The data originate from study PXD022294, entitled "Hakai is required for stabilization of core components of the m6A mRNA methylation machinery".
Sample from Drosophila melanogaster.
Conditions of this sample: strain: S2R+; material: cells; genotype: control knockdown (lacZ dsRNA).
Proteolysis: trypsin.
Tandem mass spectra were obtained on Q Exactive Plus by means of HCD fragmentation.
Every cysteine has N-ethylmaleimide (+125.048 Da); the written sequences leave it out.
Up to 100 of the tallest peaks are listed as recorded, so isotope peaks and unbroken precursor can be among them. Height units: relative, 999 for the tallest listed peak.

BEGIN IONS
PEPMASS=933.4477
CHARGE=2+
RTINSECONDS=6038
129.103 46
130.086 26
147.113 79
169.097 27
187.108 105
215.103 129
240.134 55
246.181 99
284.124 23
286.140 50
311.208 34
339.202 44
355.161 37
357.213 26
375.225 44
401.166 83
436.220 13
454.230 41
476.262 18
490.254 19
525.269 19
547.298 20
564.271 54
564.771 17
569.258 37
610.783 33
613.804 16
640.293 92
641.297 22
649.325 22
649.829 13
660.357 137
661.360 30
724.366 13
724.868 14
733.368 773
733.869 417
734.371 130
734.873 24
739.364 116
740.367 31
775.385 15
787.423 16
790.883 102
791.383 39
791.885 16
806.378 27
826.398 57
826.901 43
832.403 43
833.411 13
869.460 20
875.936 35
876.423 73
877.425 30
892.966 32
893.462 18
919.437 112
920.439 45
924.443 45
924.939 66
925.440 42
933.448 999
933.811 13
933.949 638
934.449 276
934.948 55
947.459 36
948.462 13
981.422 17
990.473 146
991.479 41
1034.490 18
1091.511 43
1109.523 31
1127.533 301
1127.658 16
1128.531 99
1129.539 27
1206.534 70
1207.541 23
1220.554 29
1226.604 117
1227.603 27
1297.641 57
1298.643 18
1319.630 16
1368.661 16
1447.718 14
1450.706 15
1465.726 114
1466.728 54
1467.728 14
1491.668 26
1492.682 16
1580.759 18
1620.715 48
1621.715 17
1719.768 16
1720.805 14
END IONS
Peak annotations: 147.113 [y1+]; 246.181 [y2+]; 375.225 [y3+]; 490.254 [y4+]; 660.357 [y6+]; 775.385 [y7+]; 832.403 [y8+]; 919.437 [y9+]; 990.473 [y10+]; 1127.533 [y11+]; 564.271 [y11++]; 1226.604 [y12+]; 613.804 [y12++]; 1297.641 [y13+]; 649.325 [y13++]; 1465.726 [y15+]; 733.368 [y15++]; 1580.759 [y16+]; 790.883 [y16++]; 826.398 [y17++]; 875.936 [y18++]; 215.103 [b2+]; 286.140 [b3+]; 401.166 [b4+]; 569.258 [b6+]; 640.293 [b7+]; 739.364 [b8+]; 876.423 [b9+]; 947.459 [b10+]; 1034.490 [b11+]; 1091.511 [b12+]; 1206.534 [b13+]; 1491.668 [b16+]; 1620.715 [b17+]; 1719.768 [b18+]; 129.103 [y1-H2O+]; 130.086 [y1-NH3+]; 357.213 [y3-H2O+]; 1109.523 [y11-H2O+]; 1447.718 [y15-H2O+]; 724.366 [y15-H2O++]; 187.108 [a2+]; 924.443 [precursor-H2O++]; 924.939 [precursor-NH3++]; 933.448 [precursor++]; 169.097 [internal-PA]; 240.134 [internal-PAA]; 284.124 [internal-ADP]; 339.202 [internal-PAAV]; 355.161 [internal-ADPA]; 476.262 [internal-PAAVH]; 547.298 [internal-PAAVHA]; 564.771 [y11++ isotope]; 641.297 [b7+ isotope]; 649.829 [y13++ isotope]; 661.360 [y6+ isotope]; 724.868 [y15-H2O++ isotope]; 733.869 [y15++ isotope]; 734.371 [y15++ 2nd isotope]; 734.873 [y15++ 3rd isotope]; 740.367 [b8+ isotope]; 791.383 [y16++ isotope]; 791.885 [y16++ 2nd isotope]; 826.901 [y17++ isotope]; 833.411 [y8+ isotope]; 877.425 [b9+ isotope]; 920.439 [y9+ isotope]; 925.440 [precursor-NH3++ isotope]; 933.949 [precursor++ isotope]; 934.449 [precursor++ 2nd isotope]; 934.948 [precursor++ 3rd isotope]; 948.462 [b10+ isotope]; 991.479 [y10+ isotope]; 1128.531 [y11+ isotope]; 1129.539 [y11+ 2nd isotope]; 1207.541 [b13+ isotope]; 1227.603 [y12+ isotope]; 1298.643 [y13+ isotope]; 1466.728 [y15+ isotope]; 1467.728 [y15+ 2nd isotope]; 1492.682 [b16+ isotope]; 1621.715 [b17+ isotope]
Peptide call: DVADPAAVHASGN[+0.9840]GLDEVK
How sure: 99%
Close rivals: none close
PTMs: deamidation on N13
Formula: C78H124N22O31
Calculated mass: 1864.8803 Da
Matched intensity: 95%
Cleavages seen: 16 of 18
Residues whose order the peaks leave open: P5-A6, G14-L15